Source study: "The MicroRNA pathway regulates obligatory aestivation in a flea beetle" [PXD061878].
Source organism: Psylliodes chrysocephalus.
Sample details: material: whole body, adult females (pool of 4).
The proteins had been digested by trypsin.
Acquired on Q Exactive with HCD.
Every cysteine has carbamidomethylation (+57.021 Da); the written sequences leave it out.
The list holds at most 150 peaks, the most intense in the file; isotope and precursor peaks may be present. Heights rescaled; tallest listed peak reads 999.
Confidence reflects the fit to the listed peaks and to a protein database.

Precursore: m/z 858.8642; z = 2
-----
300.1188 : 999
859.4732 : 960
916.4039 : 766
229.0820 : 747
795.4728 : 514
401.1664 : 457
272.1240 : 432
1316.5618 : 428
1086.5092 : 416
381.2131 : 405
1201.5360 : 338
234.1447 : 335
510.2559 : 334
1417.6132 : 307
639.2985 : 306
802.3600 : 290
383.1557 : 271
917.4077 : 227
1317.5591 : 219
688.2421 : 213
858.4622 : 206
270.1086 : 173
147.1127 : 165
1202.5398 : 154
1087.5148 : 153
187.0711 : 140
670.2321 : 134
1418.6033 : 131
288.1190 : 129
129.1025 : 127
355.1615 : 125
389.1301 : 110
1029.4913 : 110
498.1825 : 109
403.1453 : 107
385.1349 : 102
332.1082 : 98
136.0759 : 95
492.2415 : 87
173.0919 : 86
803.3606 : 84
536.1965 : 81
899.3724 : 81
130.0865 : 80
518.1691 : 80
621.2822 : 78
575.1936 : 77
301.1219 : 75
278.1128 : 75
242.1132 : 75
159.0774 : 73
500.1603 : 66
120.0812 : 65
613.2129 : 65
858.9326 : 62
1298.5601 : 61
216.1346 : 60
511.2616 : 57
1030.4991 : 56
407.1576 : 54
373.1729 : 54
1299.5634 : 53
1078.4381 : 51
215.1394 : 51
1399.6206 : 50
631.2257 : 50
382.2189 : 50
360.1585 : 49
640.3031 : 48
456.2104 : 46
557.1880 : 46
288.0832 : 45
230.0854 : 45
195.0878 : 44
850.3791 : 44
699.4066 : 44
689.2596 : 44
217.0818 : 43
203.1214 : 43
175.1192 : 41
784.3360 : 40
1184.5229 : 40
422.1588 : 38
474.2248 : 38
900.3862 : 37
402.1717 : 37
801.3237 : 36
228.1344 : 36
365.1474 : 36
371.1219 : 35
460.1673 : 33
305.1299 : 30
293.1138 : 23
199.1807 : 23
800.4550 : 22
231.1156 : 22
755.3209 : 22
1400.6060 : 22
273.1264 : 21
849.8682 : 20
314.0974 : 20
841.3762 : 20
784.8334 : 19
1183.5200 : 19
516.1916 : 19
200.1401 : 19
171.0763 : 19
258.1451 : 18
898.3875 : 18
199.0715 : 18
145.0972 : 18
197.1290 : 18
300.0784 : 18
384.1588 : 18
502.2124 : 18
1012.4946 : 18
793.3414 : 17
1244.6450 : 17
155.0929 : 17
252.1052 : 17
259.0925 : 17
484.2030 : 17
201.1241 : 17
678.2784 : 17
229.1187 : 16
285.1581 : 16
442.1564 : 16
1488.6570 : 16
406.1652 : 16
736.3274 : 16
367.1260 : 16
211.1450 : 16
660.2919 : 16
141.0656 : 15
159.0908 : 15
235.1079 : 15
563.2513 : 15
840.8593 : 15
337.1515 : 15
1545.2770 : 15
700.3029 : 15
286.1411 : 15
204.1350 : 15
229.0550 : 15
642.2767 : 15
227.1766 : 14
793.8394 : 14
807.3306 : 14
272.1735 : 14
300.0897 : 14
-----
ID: (ac)-ADATDDGINYEEFSK
Confidence: high, 99%
Mods: acetylation on the N-terminus
Elemental formula: C73H105N17O31
Explained intensity: 75%
Bonds covered: 13 of 14
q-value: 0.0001
Protein match: EF-hand domain-containing protein (PSYICH_LOCUS10773, A0A9P0D503)
Protein positions: 2-16
Organism: Psylliodes chrysocephalus
Precursor neutral mass: 1715.714 Da
Order not shown by the fragments: A1-D2
Interpreted peaks: [(120.0812, "imm F"), (129.1025, "y1-H2O"), (130.0865, "y1-NH3"), (136.0759, "imm Y"), (145.0972, "int(AT-CO)"), (147.1127, "y1"), (159.0774, "int(DA-CO)"), (173.0919, "int(AT)"), (187.0711, "int(DA)"), (199.0715, "int(TD-H2O)"), (200.1401, "int(IN-CO)"), (216.1346, "y2-H2O"), (217.0818, "int(TD)"), (228.1344, "int(IN)"), (229.0820, "b2"), (230.0854, "b2 isotope"), (234.1447, "y2"), (235.1079, "int(FS)"), (259.0925, "int(EE)"), (270.1086, "int(DAT-H2O)"), (272.1240, "a3"), (273.1264, "a3 isotope"), (278.1128, "int(NY)"), (285.1581, "int(GIN)"), (286.1411, "int(DGI)"), (288.0832, "int(DDG)"), (288.1190, "int(DAT)"), (293.1138, "int(YE)"), (300.1188, "b3"), (301.1219, "b3 isotope"), (314.0974, "int(TDD-H2O)"), (332.1082, "int(TDD)"), (373.1729, "a4"), (381.2131, "y3"), (382.2189, "y3 isotope"), (383.1557, "b4-H2O"), (384.1588, "b4-H2O isotope"), (389.1301, "int(TDDG)"), (401.1664, "b4"), (402.1717, "b4 isotope"), (403.1453, "int(DATD)"), (407.1576, "int(NYE)"), (422.1588, "int(YEE)"), (492.2415, "y4-H2O"), (498.1825, "b5-H2O"), (510.2559, "y4"), (511.2616, "y4 isotope"), (516.1916, "b5"), (536.1965, "int(NYEE)"), (613.2129, "b6-H2O"), (621.2822, "y5-H2O"), (631.2257, "b6"), (639.2985, "y5"), (640.3031, "y5 isotope"), (670.2321, "b7-H2O"), (688.2421, "b7"), (700.3029, "y12-H2O++"), (793.3414, "y14-H2O++"), (793.8394, "y14-H2O++ isotope"), (801.3237, "b8"), (802.3600, "y6"), (803.3606, "y6 isotope"), (898.3875, "y7-H2O"), (899.3724, "y7-NH3"), (916.4039, "y7"), (917.4077, "y7 isotope"), (1029.4913, "y8"), (1030.4991, "y8 isotope"), (1078.4381, "b10"), (1086.5092, "y9"), (1087.5148, "y9 isotope"), (1183.5200, "y10-H2O"), (1201.5360, "y10"), (1202.5398, "y10 isotope"), (1298.5601, "y11-H2O"), (1299.5634, "y11-H2O isotope"), (1316.5618, "y11"), (1317.5591, "y11 isotope"), (1417.6132, "y12"), (1488.6570, "y13")]